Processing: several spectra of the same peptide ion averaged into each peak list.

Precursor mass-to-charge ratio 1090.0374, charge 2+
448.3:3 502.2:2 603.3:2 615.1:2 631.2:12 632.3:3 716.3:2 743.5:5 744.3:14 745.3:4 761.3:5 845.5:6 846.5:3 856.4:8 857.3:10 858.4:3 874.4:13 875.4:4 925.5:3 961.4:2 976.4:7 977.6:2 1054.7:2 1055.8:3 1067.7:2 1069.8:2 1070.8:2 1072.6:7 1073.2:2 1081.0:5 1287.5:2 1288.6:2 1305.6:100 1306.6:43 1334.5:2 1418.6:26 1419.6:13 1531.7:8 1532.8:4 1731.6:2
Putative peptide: QEFGWIIPTMMGNLLSEGR - 90%
Elemental formula: C97H151N25O28S2; Matched intensity: 90%; Protein match: Carboxylesterase 1C (Ces1c, P10959); Protein positions: 339-357; Taxon: Rattus norvegicus; Residues the ladder does not order: Q1-W5, P8-T9, G12-L15, S16-R19
Marked peaks: y4 448.3; y8 845.5; y9 976.4; y12 1305.6; y13 1418.6; y14 1531.7; b6 761.3; b7 874.4; b9 1072.6; b11 1334.5; y12-H2O 1287.5; b5-NH3 631.2; b6-H2O 743.5; b6-NH3 744.3; b7-H2O 856.4; b7-NH3 857.3; precursor-H2O²⁺ 1081.0; b5-NH3 iso1 632.3; b6-NH3 iso1 745.3; b7-NH3 iso1 858.4; b7 iso1 875.4; y9 iso1 977.6; y12 iso1 1306.6; y13 iso1 1419.6; y14 iso1 1532.8

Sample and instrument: Sample: Rattus norvegicus. The fragments were produced by CID. Fragment tolerance: 0.5 m/z.